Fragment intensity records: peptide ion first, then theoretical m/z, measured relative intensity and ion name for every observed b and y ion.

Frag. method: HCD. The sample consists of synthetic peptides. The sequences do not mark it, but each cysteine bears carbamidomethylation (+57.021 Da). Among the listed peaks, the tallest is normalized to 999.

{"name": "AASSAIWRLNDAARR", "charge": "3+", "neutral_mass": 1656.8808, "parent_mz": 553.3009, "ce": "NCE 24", "m_z": [237.151, 758.411, 579.318, 143.081, 635.860, 714.895, 671.379, 175.119, 1185.601, 793.929, 230.114, 486.278, 388.183, 742.392, 317.146, 501.267, 588.321, 294.664, 402.257, 408.228], "h": [999, 999, 524, 427, 414, 353, 292, 207, 171, 158, 134, 110, 98, 98, 37, 37, 37, 24, 24, 24], "label": ["y4++", "y13++", "y9++", "b2", "y10++", "y12++", "y11++", "y1", "b11", "y14++", "b3", "y8++", "b5", "b14++", "b4", "b6", "y5", "y5++", "y3", "y7++"]}

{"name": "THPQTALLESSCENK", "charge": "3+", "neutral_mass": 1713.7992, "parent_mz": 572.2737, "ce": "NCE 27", "m_z": [749.394, 853.336, 724.293, 636.310, 966.420, 637.261, 862.478, 550.229, 318.659, 375.201, 239.114, 565.273, 362.650, 431.743, 991.521, 261.156, 496.264, 1079.504, 283.140, 427.171, 390.198, 727.833, 147.113], "h": [999, 729, 689, 519, 220, 210, 200, 160, 140, 140, 90, 90, 80, 80, 80, 70, 60, 60, 50, 50, 40, 40, 30], "label": ["b7", "y7", "y6", "b6", "y8", "y5", "b8", "y4", "b6++", "b7++", "b2", "b5", "y6++", "b8++", "b9", "y2", "b9++", "y9", "b5++", "y7++", "y3", "b13++", "y1"]}

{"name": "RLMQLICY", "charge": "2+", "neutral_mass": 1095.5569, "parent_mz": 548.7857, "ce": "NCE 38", "m_z": [642.376, 529.292, 342.112, 755.460, 182.081, 401.233, 265.149, 915.490, 270.192, 321.691], "h": [999, 619, 589, 480, 350, 150, 70, 50, 40, 10], "label": ["b5", "b4", "y2", "b6", "y1", "b3", "b4++", "b7", "b2", "b5++"]}